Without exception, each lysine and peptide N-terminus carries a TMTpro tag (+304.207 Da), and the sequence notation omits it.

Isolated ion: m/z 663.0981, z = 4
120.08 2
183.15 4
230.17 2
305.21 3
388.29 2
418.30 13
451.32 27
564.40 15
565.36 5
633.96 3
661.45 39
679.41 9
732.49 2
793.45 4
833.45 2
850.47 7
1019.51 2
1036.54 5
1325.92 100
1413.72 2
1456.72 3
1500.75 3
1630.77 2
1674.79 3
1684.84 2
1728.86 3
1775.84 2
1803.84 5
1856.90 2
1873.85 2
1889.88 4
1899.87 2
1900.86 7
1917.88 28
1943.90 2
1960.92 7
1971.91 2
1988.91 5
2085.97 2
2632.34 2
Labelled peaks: 120.08 is immonium F, 305.21 is whole tag, 418.30 is b1, 451.32 is y1, 564.40 is y2, 565.36 is b2, 661.45 is y3, 679.41 is b3, 732.49 is y4, 793.45 is b4, 833.45 is b5-NH3, 850.47 is b5, 1019.51 is b7-NH3, 1036.54 is b7, 1413.72 is y10, 1500.75 is y11, 1674.79 is b13, 1728.86 is y13, 1775.84 is a14, 1803.84 is b14, 1889.88 is a15, 1899.87 is b15-H2O, 1900.86 is b15-NH3, 1917.88 is b15, 1960.92 is a16, 1971.91 is b16-NH3, 1988.91 is b16, 2085.97 is b17
Hits: {"IFNNGADLSGITEENAPLK plus a calcium ion in place of two protons (+37.947 Da), site not determined": "90%"}

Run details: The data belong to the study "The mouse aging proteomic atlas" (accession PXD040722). Origin (species): Mus musculus. Conditions of this sample: strain: C57BL/6J; genotype: wild type; mixed in run: ages 6, 15, 24 and 30 months. Cleavage enzyme: trypsin. Mass spectrometer: Orbitrap Fusion Lumos.